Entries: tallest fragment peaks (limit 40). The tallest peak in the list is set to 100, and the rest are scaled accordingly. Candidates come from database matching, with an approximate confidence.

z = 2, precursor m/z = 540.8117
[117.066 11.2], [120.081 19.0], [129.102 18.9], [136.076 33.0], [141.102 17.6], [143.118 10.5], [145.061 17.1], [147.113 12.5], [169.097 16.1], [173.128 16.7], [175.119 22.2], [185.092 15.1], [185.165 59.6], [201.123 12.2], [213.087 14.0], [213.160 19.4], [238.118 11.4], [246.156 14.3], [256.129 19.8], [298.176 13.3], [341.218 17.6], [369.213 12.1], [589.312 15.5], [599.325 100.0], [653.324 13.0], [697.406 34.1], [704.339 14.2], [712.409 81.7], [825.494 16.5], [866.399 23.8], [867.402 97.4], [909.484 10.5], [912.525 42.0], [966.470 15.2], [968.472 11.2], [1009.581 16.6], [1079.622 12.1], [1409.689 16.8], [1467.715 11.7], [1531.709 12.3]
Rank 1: APSILGAAPQR - high, 99%
Mods: none
Chemical formula: C47H81N15O14
Cleavages seen: 6 of 10
Fragment ions:
  141.102 a2
  169.097 b2
  175.119 y1
  238.118 b3-H2O
  256.129 b3
  298.176 PSI internal
  341.218 a4
  369.213 b4
  599.325 y6
  712.409 y7
  825.494 y8
  912.525 y9
  1009.581 y10

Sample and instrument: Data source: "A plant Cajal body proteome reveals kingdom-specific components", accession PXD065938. The sample was sourced from Nicotiana benthamiana. Conditions of this sample: material: leaf nuclear fractions and isolated Cajal bodies; extract: fluorescence-activated sorted nuclei and particles, crosslink reversed; method: label-free, Orbitrap Exploris 480, top20 HCD; pooled peak list. enzyme=trypsin. Charge deconvolution was applied to those fragments whose charge was readable.